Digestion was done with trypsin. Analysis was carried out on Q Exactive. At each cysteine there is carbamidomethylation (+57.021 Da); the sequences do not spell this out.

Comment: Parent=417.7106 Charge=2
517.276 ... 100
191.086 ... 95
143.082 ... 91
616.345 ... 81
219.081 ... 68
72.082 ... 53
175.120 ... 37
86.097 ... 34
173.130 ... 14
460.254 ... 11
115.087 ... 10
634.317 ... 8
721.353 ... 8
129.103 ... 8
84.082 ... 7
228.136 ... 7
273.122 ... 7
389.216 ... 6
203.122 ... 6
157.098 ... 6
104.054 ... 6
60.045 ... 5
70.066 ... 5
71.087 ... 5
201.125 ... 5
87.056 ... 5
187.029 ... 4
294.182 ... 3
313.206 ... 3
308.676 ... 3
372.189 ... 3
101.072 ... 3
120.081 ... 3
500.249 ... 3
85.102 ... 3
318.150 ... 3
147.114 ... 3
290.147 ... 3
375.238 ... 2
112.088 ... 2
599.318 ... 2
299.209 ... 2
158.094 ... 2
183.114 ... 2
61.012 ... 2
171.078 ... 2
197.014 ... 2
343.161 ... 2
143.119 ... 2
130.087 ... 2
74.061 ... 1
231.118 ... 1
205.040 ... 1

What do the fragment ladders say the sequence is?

The precursor at m/z 417.7106 with charge 2+ has a neutral mass of 833.407 Da.

The y series goes from the C-terminus, and its starting value is water plus a proton (19.018):
y1 175.120: +156.102 = R
y2 290.147: +115.027 = D
y3 389.216: +99.069 = V
y4 460.254: +71.038 = A
y5 517.276: +57.022 = G
y6 616.345: +99.069 = V
The last y ion falls 218.07 short of MH+, which corresponds to a gap consistent with A + M(+15.99), or M + S

Reading the b ions from the N-terminus, with a proton (1.007) as the start:
b2 219.081: +218.074 = a gap consistent with A + M(+15.99), or M + S
b3 318.150: +99.069 = V

From these steps alone: [218.074]VGAVDR.

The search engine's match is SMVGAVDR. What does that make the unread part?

218.074: SM, 218.073 by calculation
Whole peptide: calculated 833.407 Da, measured 833.407.

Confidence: secure
Peaks accounted for: 60.05 a1 | 72.08 imm. V | 104.05 imm. M | 112.09 imm. R-NH3 | 129.10 VG-CO internal | 157.10 VG internal | 158.09 y1-NH3 | 175.12 y1 | 191.09 a2 | 203.12 MV-CO internal | 219.08 b2 | 228.14 VGA internal | 231.12 MV internal | 273.12 y2-NH3 | 290.15 y2 | 308.68 y6++ | 318.15 b3 | 343.16 GAVD internal | 372.19 y3-NH3 | 389.22 y3 | 460.25 y4 | 500.25 y5-NH3 | 517.28 y5 | 599.32 y6-NH3 | 616.35 y6